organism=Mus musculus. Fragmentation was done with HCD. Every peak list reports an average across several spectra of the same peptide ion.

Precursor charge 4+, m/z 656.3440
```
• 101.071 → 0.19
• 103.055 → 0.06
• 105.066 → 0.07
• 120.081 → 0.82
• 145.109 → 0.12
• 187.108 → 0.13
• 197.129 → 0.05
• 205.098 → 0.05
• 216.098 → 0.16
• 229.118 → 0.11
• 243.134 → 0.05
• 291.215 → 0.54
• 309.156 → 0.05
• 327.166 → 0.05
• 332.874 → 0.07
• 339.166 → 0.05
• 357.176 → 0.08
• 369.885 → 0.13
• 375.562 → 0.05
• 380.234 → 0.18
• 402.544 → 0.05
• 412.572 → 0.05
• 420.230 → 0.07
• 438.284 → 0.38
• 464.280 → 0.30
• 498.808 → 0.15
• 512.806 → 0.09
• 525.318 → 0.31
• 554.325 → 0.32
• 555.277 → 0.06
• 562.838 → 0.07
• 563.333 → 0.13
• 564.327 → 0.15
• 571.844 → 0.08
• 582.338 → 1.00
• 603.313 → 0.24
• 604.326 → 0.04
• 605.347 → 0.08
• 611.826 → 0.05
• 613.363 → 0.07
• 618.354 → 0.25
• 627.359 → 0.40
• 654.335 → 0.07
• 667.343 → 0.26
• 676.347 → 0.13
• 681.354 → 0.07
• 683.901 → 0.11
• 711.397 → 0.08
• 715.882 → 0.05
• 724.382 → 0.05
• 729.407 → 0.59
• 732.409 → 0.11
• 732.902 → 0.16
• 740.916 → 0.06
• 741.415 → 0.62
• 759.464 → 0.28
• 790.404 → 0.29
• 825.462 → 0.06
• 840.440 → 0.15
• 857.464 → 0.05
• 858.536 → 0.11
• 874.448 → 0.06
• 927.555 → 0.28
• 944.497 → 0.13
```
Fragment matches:
101.071 → Q immonium
120.081 → F immonium
145.109 → intact tag
187.108 → internal-VS
205.098 → internal-FG
216.098 → internal-SQ
229.118 → internal-ID
291.215 → y1
309.156 → internal-PTQ-H2O
327.166 → internal-PTQ
357.176 → internal-QID
380.234 → b5++
420.230 → y6-H2O++
438.284 → y2
464.280 → b7-H3PO4++
512.806 → b8-H3PO4++
525.318 → y3
555.277 → internal-PTQID
563.333 → b9-H3PO4++
564.327 → y4-H2O
582.338 → y4
603.313 → b9-H2O++
627.359 → b10-H3PO4++
667.343 → b10-H2O++
676.347 → b10++
683.901 → b11-H3PO4++
711.397 → y5-H2O
724.382 → b11-NH3++
729.407 → y5
741.415 → b12-H3PO4++
759.464 → b5
790.404 → b12++
840.440 → y6-NH3
857.464 → y6
858.536 → b6
874.448 → b14-H2O++
927.555 → b7-H3PO4
944.497 → y7
Likeliest peptide: (+144.10)-K(+144.10)LGGDVS(+79.97)PTQIDVSQFGSFK(+144.10), probability 99%
Mods: an iTRAQ 4-plex tag on the N-terminus, an iTRAQ 4-plex tag on K1, phosphorylation on S7 and an iTRAQ 4-plex tag on K20 | Theoretical neutral mass: 2621.3468 Da | Share of listed intensity explained: 79% | Backbone bonds with an ion: 11 of 19 | Source protein: Microtubule-associated protein 1B (Map1b, P14873)